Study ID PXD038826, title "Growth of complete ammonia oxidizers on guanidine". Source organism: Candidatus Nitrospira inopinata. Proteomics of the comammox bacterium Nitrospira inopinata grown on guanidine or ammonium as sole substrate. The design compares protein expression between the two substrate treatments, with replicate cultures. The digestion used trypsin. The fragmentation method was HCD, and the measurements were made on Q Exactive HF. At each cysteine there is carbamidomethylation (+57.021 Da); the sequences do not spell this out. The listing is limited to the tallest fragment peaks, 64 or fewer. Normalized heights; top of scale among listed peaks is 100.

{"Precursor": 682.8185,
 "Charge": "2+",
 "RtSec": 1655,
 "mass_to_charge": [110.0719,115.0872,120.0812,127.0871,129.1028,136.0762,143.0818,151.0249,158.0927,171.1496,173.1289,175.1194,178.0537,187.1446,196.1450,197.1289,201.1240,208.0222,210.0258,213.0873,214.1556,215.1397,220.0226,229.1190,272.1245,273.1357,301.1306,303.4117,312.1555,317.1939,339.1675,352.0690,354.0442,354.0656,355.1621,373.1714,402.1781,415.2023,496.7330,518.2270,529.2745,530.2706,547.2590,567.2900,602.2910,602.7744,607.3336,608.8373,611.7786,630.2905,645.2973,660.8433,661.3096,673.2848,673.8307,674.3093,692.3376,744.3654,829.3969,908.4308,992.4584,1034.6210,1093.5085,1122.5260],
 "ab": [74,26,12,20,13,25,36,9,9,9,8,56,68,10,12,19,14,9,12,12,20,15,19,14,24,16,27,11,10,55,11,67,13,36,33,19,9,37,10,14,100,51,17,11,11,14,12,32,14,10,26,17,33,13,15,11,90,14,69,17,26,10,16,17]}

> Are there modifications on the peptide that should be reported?
Yes, it bears carbamylation on the N-terminus.

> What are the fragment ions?
175.1194 (y1 +R) | 317.1939 (y3 +AA) | 529.2745 (y5 +PD) | 692.3376 (y6 +Y) | 829.3969 (y7 +H) | 415.2023 (y7 2+) | 992.4584 (y8 +Y) | 496.7330 (y8 2+) | 1093.5085 (y9 +T) | 547.2590 (y9 2+) | 611.7786 (y10 2+ +E) | 143.0818 (b1 +[+43.0058]-V) | 272.1245 (b2 +E) | 373.1714 (b3 +T) | 158.0927 (y1-NH3) | 602.7744 (y10-H2O 2+) | 355.1621 (b3-H2O) | 518.2270 (b4-H2O) | 115.0872 (a1) | 674.3093 (precursor-NH3 2+) | 213.0873 (int. PD) | 273.1357 (int. YH-CO) | 301.1306 (int. YH) | 402.1781 (int. TYH) | 110.0719 (immonium H) | 136.0762 (immonium Y)

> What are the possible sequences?
[+43.0058]-VETYHYPDAAR
Confidence: 0.90

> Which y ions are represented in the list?
y1, y3, y5, y6, y7, y8, y9 and y10.

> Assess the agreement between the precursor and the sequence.
The error is +5.0 ppm relative to the theoretical m/z of 682.8151.

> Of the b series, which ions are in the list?
b1, b2 and b3.

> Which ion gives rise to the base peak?
At m/z 529.2745: y5, corresponding to the last 5 residues (PDAAR), charge 1+.